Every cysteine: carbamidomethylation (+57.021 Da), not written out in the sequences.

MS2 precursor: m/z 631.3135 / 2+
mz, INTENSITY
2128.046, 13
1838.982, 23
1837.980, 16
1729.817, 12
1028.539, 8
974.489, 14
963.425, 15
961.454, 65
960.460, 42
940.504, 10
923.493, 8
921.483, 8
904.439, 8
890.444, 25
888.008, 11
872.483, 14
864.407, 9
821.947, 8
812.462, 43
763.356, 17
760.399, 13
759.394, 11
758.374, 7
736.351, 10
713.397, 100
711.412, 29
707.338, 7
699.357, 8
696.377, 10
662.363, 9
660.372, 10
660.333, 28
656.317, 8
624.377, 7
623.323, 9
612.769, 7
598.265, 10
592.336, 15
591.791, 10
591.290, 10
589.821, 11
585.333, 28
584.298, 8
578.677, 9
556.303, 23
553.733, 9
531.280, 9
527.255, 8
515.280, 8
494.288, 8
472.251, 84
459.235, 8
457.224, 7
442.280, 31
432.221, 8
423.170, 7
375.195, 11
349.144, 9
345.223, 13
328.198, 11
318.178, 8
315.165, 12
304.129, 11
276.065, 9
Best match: GTACLVDIGAER
Match confidence: 0.90
Calculated monoisotopic mass: 1260.6132 Da
Precursor error: -0.6 ppm
Share of listed intensity explained: 8%
Cleavages seen: 5 of 11
Protein match: Actin-related protein 4 (alp5, Q9P7X7)
Protein positions: 146-157
Order not fixed by the main ion series: G1-C4, D7-I8, A10-R12
Ions assigned: 375.195 y3, 432.221 y4, 584.298 b6-H2O, 660.333 y6, 759.394 y7, 872.483 y8
Probable co-eluting peptide: FSSEVQIPEAR (2+), giving 472.251 y4, 585.333 y5, 713.397 y6, 812.462 y7, 1028.539 y9

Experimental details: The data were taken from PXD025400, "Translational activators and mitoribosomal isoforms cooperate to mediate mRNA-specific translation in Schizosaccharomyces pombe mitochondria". The sample derives from Schizosaccharomyces pombe 927. Protease: trypsin. Mass spectrometer used: timsTOF Pro.